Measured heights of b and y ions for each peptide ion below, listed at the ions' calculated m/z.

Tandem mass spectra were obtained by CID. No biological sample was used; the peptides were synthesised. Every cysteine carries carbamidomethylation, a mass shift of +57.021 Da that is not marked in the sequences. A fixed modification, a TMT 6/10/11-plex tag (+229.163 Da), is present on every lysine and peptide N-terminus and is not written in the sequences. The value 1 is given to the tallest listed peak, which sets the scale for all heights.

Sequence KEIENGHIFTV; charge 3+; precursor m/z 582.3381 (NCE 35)
219.134(0.022) = y_2+
358.739(0.033) = b_2++
366.202(0.033) = y_3+
415.281(0.011) = b_3++
458.730(0.011) = y_8++
479.286(0.033) = y_4+
515.272(0.011) = y_9++
565.335(0.130) = b_6++
633.864(1.000) = b_7++
690.406(0.609) = b_8++
763.940(0.185) = b_9++

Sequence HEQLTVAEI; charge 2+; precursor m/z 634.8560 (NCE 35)
261.145(0.010) = y_2+
332.182(0.030) = y_3+
369.211(0.010) = b_4++
419.735(0.050) = b_5++
431.250(0.010) = y_4+
469.269(0.120) = b_6++
496.272(0.030) = b_2+
504.787(0.170) = b_7++
532.298(0.010) = y_5+
569.309(1.000) = b_8++
624.330(0.010) = b_3+
737.414(0.040) = b_4+
838.462(0.060) = b_5+
937.530(0.130) = b_6+
1008.568(0.080) = b_7+

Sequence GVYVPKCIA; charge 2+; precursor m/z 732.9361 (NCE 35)
287.192(0.100) = b_1+
360.717(0.020) = y_4++
386.260(0.220) = b_2+
549.323(0.490) = b_3+
551.855(0.200) = b_6++
631.870(0.510) = b_7++
648.392(0.550) = b_4+
688.412(0.670) = b_8++
720.428(0.040) = y_4+
817.480(1.000) = y_5+
916.549(0.170) = y_6+
1079.612(0.230) = y_7+
1178.681(0.040) = y_8+

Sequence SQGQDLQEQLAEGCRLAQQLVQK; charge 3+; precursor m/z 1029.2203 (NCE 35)
317.202(0.030) = b_1+
358.747(0.010) = y_4++
376.276(0.160) = y_1+
445.261(0.040) = b_2+
502.282(0.040) = b_3+
504.334(0.210) = y_2+
603.403(0.140) = y_3+
630.341(0.100) = b_4+
656.917(0.040) = y_9++
716.487(0.090) = y_4+
736.932(0.030) = y_10++
745.368(0.660) = b_5+
765.443(0.580) = y_11++
829.964(0.120) = y_12++
844.545(0.080) = y_5+
858.452(0.100) = b_6+
865.483(0.130) = y_13++
922.025(0.060) = y_14++
965.468(0.200) = b_15++
972.604(0.110) = y_6+
986.510(0.430) = b_7+
1043.641(0.070) = y_7+
1050.575(0.040) = y_16++
1057.529(0.080) = b_17++
1114.605(0.120) = y_17++
1115.553(0.250) = b_8+
1121.558(0.090) = b_18++
1156.725(0.090) = y_8+
1171.147(1.000) = y_18++
1185.587(0.170) = b_19++
1228.660(0.250) = y_19++
1242.129(0.210) = b_20++
1243.612(0.280) = b_9+
1291.663(0.280) = b_21++
1292.689(0.230) = y_20++
1312.826(0.030) = y_9+
1355.693(0.170) = b_22++
1356.696(0.260) = b_10+
1385.229(0.020) = y_22++
1427.733(0.110) = b_11+
1472.857(0.010) = y_10+
1529.878(0.070) = y_11+
1556.775(0.170) = b_12+
1613.797(0.020) = b_13+
1658.921(0.020) = y_12+
1729.958(0.020) = y_13+
1773.828(0.020) = b_14+

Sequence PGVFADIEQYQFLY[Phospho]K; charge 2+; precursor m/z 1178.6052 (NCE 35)
376.276(0.670) = y_1+
384.244(0.100) = b_2+
483.313(0.190) = b_3+
619.305(0.760) = y_2+
630.381(0.300) = b_4+
649.823(0.020) = y_7++
701.418(0.180) = b_5+
714.344(0.110) = y_8++
732.389(0.220) = y_3+
770.886(0.190) = y_9++
816.445(0.830) = b_6+
828.400(0.100) = y_10++
879.458(0.380) = y_4+
929.529(0.640) = b_7+
937.452(0.120) = y_12++
986.987(0.160) = y_13++
1007.516(0.340) = y_5+
1015.497(0.290) = y_14++
1058.572(1.000) = b_8+
1170.580(0.100) = y_6+
1186.631(0.220) = b_9+
1298.638(0.080) = y_7+
1349.694(0.440) = b_10+
1427.681(0.210) = y_8+
1477.752(0.300) = b_11+
1540.765(0.510) = y_9+
1624.821(0.300) = b_12+
1655.792(0.210) = y_10+
1726.829(0.090) = y_11+
1737.905(0.250) = b_13+
1873.897(0.080) = y_12+
1980.935(0.100) = b_14+

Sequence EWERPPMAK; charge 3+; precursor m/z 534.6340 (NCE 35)
338.207(0.175) = y_4++
359.213(0.200) = b_1+
376.276(0.400) = y_1+
386.733(0.450) = y_5++
415.722(0.675) = b_4++
447.313(0.450) = y_2+
464.248(0.050) = b_5++
464.784(0.325) = y_6++
512.774(0.800) = b_6++
545.292(0.150) = b_2+
578.353(0.250) = y_3+
613.813(0.175) = b_8++
622.345(1.000) = y_8++
674.335(0.350) = b_3+
675.406(0.525) = y_4+
772.459(0.850) = y_5+
830.436(0.125) = b_4+

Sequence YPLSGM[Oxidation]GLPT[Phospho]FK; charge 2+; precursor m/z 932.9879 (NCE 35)
376.276(0.380) = y_1+
393.234(0.580) = b_1+
490.286(0.030) = b_2+
523.344(0.870) = y_2+
559.780(0.010) = y_7++
588.290(0.020) = y_8++
603.370(0.160) = b_3+
631.806(0.020) = y_9++
688.348(0.320) = y_10++
690.402(0.160) = b_4+
704.358(0.620) = y_3+
736.875(0.220) = y_11++
747.424(0.080) = b_5+
801.411(0.420) = y_4+
894.459(0.390) = b_6+
914.495(0.090) = y_5+
951.481(0.060) = b_7+
971.516(0.060) = y_6+
1064.565(1.000) = b_8+
1118.552(0.030) = y_7+
1161.618(0.020) = b_9+
1175.573(0.050) = y_8+
1262.605(0.050) = y_9+
1342.632(0.020) = b_10+
1375.689(0.360) = y_10+
1472.742(0.210) = y_11+
1489.700(0.030) = b_11+

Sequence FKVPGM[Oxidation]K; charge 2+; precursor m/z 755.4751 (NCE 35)
376.276(0.100) = y_1+
377.239(0.070) = b_1+
523.311(0.020) = y_2+
567.359(0.120) = y_6++
567.841(0.130) = b_6++
677.385(1.000) = y_4+
734.497(0.440) = b_2+
776.454(0.180) = y_5+
833.565(0.980) = b_3+
987.639(0.040) = b_5+
1133.712(0.110) = y_6+
1134.675(0.140) = b_6+

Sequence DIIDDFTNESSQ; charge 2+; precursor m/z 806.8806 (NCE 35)
234.108(0.080) = y_2+
321.140(0.240) = y_3+
345.197(0.120) = b_1+
450.183(0.080) = y_4+
458.281(0.200) = b_2+
564.226(0.280) = y_5+
571.365(0.560) = b_3+
665.274(0.520) = y_6+
686.392(0.640) = b_4+
801.419(0.040) = b_5+
927.369(0.120) = y_8+
948.488(0.680) = b_6+
1042.396(0.320) = y_9+
1049.535(0.600) = b_7+
1155.480(0.120) = y_10+
1163.578(0.360) = b_8+
1292.621(1.000) = b_9+
1379.653(0.600) = b_10+
1466.685(0.520) = b_11+